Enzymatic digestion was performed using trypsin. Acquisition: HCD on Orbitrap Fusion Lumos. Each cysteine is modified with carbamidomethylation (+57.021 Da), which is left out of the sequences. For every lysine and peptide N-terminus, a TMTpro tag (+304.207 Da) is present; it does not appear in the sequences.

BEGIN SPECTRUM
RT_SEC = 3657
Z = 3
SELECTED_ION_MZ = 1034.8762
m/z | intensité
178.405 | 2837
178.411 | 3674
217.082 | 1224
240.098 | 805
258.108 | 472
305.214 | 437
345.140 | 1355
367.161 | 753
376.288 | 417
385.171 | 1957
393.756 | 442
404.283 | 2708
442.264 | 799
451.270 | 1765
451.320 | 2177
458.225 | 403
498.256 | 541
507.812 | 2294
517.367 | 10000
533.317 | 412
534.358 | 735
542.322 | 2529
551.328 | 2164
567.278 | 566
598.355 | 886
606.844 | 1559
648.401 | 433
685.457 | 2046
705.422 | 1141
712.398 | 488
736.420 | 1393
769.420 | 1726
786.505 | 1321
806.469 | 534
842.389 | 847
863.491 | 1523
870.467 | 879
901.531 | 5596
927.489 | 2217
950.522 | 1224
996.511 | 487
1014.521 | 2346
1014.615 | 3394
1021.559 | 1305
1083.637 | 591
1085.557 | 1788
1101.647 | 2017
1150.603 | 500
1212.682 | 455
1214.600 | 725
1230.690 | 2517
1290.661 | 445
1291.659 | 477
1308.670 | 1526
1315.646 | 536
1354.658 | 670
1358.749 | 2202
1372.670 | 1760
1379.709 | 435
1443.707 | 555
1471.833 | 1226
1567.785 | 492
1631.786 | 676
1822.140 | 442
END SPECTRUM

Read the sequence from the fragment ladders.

Neutral precursor mass: 3101.607 Da, from m/z 1034.8762 at charge 3+.

The y series is read from the C-terminus and starts from water plus a proton (19.018):
y1 451.320: +432.302 = K(+304.21)
y2 598.355: +147.035 = M(+15.99)
y3 712.398: +114.043 = N
y4 769.420: +57.022 = G
y5 870.467: +101.047 = T
y6 927.489: +57.022 = G
y7 1014.521: +87.032 = S
y8 1085.557: +71.036 = A
y9 1214.600: +129.043 = E
y10 1315.646: +101.046 = T
y11 1372.670: +57.024 = G
y12 1443.707: +71.037 = A
y14 1631.786: +188.079 = a gap that fits G + M, or S + T (order open)
Between the last y ion and the whole peptide (MH+): 1470.83 = an unread stretch

The b ions, taken from the N-terminus, build up from a proton (1.007):
b1 404.283: +403.276 = V with the terminal +304.21
b2 517.367: +113.084 = L/I
b4 685.457: +168.090 = a gap that fits A + P (order open)
b5 786.505: +101.048 = T
b6 901.531: +115.026 = D
b7 1014.615: +113.084 = L/I
b8 1101.647: +87.032 = S
b9 1230.690: +129.043 = E
b10 1358.749: +128.059 = Q
b11 1471.833: +113.084 = L/I

Partial sequence: VL(168.090 Da)TDLSEQL(188.079 Da)AGTEASGTGNM[Oxidation]K. L stands for leucine or isoleucine, which have the same mass.

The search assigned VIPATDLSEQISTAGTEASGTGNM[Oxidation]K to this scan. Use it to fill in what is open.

PA accounts for the 168.090 gap (calc. 168.090).
ST accounts for the 188.079 gap (calc. 188.080).
Peptide mass: 3101.605 Da (calculated).

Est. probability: 0.99
Fragment ions:
517.367: b2
901.531: b6
1014.615: b7
404.283: b1
1230.690: b9
1014.521: y7
927.489: y6
1358.749: b10
451.320: y1
685.457: b4
1101.647: b8
385.171: PATD internal
1085.557: y8
1372.670: y11
769.420: y4
1308.670: y11-CH4SO
863.491: y6-CH4SO
345.140: SEQ internal
786.505: b5
1021.559: y8-CH4SO
1471.833: b11
217.082: TD internal
950.522: y7-CH4SO
705.422: y4-CH4SO
598.355: y2
870.467: y5
240.098: EQ-H2O internal
534.358: y2-CH4SO
1214.600: y9
1631.786: y14
1354.658: y11-H2O
1083.637: b8-H2O
1443.707: y12
498.256: PATDL internal
1315.646: y10
806.469: y5-CH4SO
1150.603: y9-CH4SO
1567.785: y14-CH4SO
712.398: y3
996.511: y7-H2O
258.108: EQ internal
1212.682: b9-H2O
305.214: intact tag
1379.709: y12-CH4SO
648.401: y3-CH4SO
376.288: a1
458.225: LSEQ internal